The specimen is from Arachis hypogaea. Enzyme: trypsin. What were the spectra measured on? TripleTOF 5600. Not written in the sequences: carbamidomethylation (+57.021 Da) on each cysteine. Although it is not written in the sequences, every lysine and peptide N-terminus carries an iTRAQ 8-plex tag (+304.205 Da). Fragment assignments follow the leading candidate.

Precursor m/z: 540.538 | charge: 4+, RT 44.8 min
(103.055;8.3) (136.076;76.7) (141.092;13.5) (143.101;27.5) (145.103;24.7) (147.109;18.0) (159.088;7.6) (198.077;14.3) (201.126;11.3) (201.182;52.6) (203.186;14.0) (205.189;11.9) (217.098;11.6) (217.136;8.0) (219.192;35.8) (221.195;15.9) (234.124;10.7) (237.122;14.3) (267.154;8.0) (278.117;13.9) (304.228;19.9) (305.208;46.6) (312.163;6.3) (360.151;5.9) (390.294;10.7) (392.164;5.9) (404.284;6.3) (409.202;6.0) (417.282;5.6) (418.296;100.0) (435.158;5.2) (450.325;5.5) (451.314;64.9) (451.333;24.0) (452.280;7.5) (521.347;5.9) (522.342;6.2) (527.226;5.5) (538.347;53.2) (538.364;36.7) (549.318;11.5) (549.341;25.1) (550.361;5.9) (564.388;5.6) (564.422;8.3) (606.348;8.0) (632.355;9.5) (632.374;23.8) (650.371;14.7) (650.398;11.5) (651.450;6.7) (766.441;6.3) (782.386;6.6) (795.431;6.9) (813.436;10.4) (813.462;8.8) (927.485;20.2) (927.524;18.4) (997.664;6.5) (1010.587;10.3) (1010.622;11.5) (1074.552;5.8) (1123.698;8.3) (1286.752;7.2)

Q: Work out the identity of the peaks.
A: y1 at 451.314, y2 at 538.347, b1 at 418.296, b2 at 549.341, b4 at 813.436, b5 at 927.485, b6 at 1074.552, b3-18 at 632.374, b4-18 at 795.431, a1 at 390.294, immonium Y at 136.076, intact tag at 305.208

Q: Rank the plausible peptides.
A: LMTYNFFDGDISK (prob. 0.99)

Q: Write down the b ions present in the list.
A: b1, b2, b4, b5 and b6.

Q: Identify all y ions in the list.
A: y1 and y2.

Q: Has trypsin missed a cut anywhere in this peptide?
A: Missed sites: 0.